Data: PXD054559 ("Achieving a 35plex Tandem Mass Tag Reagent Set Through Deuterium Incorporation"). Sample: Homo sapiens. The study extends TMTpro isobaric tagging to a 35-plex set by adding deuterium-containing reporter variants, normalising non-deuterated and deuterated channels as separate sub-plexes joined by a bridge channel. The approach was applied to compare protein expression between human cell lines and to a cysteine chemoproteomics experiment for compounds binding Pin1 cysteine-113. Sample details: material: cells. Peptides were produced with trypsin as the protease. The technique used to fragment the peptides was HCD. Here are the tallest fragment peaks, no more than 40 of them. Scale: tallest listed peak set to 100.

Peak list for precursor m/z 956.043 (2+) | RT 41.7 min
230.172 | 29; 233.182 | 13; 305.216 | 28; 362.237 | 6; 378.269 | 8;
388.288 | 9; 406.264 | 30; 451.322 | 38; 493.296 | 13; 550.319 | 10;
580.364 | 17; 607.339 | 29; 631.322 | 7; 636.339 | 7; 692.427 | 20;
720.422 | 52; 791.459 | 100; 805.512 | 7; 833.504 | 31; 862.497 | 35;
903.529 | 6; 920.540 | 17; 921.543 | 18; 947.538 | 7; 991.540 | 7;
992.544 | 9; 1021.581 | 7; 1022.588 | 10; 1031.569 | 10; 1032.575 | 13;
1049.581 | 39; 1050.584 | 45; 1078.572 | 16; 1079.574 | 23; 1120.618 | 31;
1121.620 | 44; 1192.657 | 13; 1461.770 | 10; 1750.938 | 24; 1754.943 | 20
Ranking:
* [+304.2071]-TSGGLLSEAPNEK[+304.2071] 99%
Chemical formula: C70[13C]14H141N17[15N]4O28
Theoretical neutral mass: 1910.0606 Da
Share of listed intensity explained: 71%
Backbone bonds with an ion: 11 of 12
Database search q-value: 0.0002
Source protein: Ribosome biogenesis protein NOP53 (NOP53, Q9NZM5)
Location: 73-85
Species: Homo sapiens
Neutral mass: 1910.071 Da
Stretches of unproven order: P10-N11
Peak annotations:
| m/z | ion |
|---|---|
| 791.459 | y4 |
| 720.422 | b5 |
| 1050.584 | b8 13C |
| 1049.581 | b8 |
| 451.322 | y1 |
| 862.497 | y5 |
| 1120.618 | b9 |
| 833.504 | b6 |
| 406.264 | b1 |
| 607.339 | b4 |
| 305.216 | cleaved tag |
| 692.427 | a5 |
| 921.543 | b7 13C |
| 920.540 | b7 |
| 580.364 | y2 |
| 1078.572 | y7 |
| 493.296 | b2 |
| 550.319 | b3 |
| 1031.569 | b8-18 |
| 378.269 | a1 |
| 1021.581 | a8 |
| 991.540 | y6 |
| 805.512 | a6 |